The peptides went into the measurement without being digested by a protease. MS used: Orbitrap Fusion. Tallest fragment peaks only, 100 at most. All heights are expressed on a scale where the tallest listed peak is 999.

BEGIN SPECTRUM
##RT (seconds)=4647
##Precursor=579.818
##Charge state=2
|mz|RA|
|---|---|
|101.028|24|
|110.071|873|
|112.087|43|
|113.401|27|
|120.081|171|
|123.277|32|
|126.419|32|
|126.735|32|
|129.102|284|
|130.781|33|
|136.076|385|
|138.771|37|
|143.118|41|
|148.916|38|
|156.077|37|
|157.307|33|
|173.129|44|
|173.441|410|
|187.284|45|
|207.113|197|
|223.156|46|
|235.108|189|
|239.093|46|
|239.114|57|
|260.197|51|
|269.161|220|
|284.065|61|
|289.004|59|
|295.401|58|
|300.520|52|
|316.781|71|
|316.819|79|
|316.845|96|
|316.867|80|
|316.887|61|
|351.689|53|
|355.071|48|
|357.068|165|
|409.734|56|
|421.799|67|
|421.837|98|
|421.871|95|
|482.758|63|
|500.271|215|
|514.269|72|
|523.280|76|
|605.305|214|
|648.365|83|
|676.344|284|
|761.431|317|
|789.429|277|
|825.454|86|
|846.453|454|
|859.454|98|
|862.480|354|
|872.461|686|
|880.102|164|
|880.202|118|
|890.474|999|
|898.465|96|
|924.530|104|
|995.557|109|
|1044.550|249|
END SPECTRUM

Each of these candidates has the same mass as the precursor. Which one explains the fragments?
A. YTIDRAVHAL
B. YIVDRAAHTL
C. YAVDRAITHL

The peptide is YAVDRAITHL (C).

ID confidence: 98%
Assignments: 269.161 -> y2, 825.454 -> y7, 924.530 -> y8, 995.557 -> y9, 235.108 -> b2, 605.305 -> b5, 676.344 -> b6, 789.429 -> b7, 890.474 -> b8, 514.269 -> b9^2, 872.461 -> b8-H2O, 207.113 -> a2, 761.431 -> a7, 862.480 -> a8, 239.114 -> int TH, 110.071 -> Imm-H, 112.087 -> Imm-R-NH3, 136.076 -> Imm-Y